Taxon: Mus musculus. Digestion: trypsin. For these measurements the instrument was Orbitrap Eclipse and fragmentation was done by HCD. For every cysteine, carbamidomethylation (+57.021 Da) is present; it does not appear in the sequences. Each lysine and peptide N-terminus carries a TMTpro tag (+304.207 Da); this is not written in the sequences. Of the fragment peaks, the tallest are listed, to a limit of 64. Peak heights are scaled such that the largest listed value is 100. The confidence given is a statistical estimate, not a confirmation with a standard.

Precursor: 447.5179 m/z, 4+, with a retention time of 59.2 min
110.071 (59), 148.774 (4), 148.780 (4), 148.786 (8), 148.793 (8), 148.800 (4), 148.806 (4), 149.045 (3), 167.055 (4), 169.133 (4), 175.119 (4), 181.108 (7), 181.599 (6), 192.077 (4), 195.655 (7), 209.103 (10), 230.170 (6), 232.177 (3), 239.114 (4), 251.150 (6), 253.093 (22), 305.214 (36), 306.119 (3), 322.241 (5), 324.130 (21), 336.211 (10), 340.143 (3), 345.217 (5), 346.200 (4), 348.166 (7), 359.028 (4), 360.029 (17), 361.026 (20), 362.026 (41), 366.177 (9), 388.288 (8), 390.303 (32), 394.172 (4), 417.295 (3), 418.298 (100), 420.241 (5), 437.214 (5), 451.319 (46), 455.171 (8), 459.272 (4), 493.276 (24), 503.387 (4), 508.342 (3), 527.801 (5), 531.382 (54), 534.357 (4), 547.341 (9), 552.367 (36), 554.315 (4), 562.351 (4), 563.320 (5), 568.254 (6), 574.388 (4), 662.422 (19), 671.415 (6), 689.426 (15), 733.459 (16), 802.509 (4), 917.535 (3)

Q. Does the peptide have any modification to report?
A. No reportable modification.

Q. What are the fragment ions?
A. 451.319 y1 | 552.367 y2 | 689.426 y3 | 345.217 y3^2+ | 802.509 y4 | 917.535 y5 | 459.272 y5^2+ | 527.801 y6^2+ | 563.320 y7^2+ | 418.298 b1 | 531.382 b2 | 662.422 b3 | 733.459 b4 | 493.276 b6^2+ | 534.357 y2-18 | 671.415 y3-18 | 336.211 y3-18^2+ | 554.315 y7-18^2+ | 390.303 a1 | 503.387 a2 | 181.108 internal AH-28 | 209.103 internal AH | 239.114 internal HT | 251.150 internal IH | 253.093 internal HD | 324.130 internal AHD | 340.143 internal MAH | 366.177 internal HDI | 437.214 internal AHDI | 455.171 internal MAHD | 110.071 imm. H | 305.214 tag ion

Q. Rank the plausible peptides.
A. ILMAHDIHTK, probability 99%

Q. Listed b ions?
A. b1, b2, b3, b4 and b6.

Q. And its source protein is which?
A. N-acetyltaurine hydrolase (Pter, Q60866), residues 293 to 302.

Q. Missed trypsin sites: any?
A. No.